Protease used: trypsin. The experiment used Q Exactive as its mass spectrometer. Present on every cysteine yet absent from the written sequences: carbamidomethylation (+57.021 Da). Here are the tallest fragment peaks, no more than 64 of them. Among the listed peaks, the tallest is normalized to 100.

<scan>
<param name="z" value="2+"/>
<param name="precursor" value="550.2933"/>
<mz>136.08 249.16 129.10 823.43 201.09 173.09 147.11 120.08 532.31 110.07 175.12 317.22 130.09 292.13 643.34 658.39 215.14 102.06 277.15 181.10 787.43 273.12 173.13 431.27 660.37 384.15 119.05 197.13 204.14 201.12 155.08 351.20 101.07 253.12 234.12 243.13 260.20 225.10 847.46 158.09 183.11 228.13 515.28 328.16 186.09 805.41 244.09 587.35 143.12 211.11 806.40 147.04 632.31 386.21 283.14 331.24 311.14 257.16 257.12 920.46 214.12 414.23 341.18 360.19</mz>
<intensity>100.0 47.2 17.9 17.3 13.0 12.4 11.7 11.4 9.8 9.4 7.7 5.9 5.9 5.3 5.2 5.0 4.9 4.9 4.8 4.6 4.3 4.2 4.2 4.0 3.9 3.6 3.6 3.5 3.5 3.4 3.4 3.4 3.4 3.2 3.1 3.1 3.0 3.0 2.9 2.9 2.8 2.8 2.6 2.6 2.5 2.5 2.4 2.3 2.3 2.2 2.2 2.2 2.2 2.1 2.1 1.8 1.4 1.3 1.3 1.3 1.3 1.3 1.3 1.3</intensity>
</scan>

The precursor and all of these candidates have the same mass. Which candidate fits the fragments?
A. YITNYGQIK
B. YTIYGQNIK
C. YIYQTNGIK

The peptide is YIYQTNGIK (C).

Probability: 99%
Ions assigned: 136.08 (immonium Y); 249.16 (a2); 129.10 (y1-H2O); 823.43 (y7); 147.11 (y1); 532.31 (y5); 317.22 (y3); 130.09 (y1-NH3); 292.13 (YQ internal); 643.34 (y6-NH3); 277.15 (b2); 273.12 (TNG internal); 431.27 (y4); 660.37 (y6); 101.07 (immonium Q); 260.20 (y2); 515.28 (y5-NH3); 805.41 (y7-H2O); 806.40 (y7-NH3); 386.21 (TNGI internal); 414.23 (y4-NH3)